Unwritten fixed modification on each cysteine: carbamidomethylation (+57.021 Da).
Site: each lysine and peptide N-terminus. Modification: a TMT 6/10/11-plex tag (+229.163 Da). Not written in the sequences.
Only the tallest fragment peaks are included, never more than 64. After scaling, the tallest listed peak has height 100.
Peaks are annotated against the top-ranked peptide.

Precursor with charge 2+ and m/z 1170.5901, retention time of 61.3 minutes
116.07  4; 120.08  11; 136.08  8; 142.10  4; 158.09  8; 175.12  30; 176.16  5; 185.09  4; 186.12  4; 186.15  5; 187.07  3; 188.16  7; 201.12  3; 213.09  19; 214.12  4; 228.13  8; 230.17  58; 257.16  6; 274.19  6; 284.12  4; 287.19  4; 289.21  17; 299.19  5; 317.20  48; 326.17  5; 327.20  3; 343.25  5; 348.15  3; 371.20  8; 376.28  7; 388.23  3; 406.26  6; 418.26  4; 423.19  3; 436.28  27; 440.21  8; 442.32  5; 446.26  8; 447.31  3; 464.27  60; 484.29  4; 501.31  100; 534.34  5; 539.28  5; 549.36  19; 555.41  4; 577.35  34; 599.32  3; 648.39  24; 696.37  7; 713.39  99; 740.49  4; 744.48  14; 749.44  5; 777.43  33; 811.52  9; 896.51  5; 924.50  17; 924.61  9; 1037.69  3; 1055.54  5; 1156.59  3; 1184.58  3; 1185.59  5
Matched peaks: {"y4": 501.31, "y6": 713.39, "b2": 464.27, "whole tag": 230.17, "b1": 317.20, "b3": 577.35, "b5": 777.43, "y1": 175.12, "a2": 436.28, "b4": 648.39, "int. DP": 213.09, "a3": 549.36, "a1": 289.21, "b6": 924.50, "imm F": 120.08, "int. PDLN": 440.21, "b2-H2O": 446.26, "y3-NH3": 371.20, "int. LN": 228.13, "y1-NH3": 158.09, "y6-NH3": 696.37, "y2": 274.19, "y2-NH3": 257.16, "int. PDL": 326.17, "int. PDLNV": 539.28, "a6": 896.51, "b7": 1055.54, "a5": 749.44, "y4-NH3": 484.29, "int. DP-CO": 185.09, "int. NV-CO": 186.12, "int. NV": 214.12, "y10": 1156.59, "y5-NH3": 599.32, "y3": 388.23, "int. LNV": 327.20, "int. SL": 201.12, "int. AEF": 348.15, "b8": 1184.58}
Sequence: SFIAEFMESLQDPDLNVR (prob. 99%)
Modified residues: only the fixed ones; Calculated mass: 2339.1670 Da; Explained intensity: 84%; Bond coverage: 13 of 17; Protein match: Cullin-associated NEDD8-dissociated protein 2 (Cand2, Q6ZQ73); Taxon: Mus musculus

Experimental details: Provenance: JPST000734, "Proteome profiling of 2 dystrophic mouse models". Source species: Mus musculus. Sample details: strain: C57BL/6 background; material: tibialis anterior muscle; health: mixed: healthy and Duchenne muscular dystrophy models; time: 16 weeks of age; multiplexed genotypes: wild type, mdx, mdx52 (3 mice each); fraction: IEF fraction 10. The protease used was trypsin. Mass spectrometer: Q Exactive. Fragmentation method: HCD.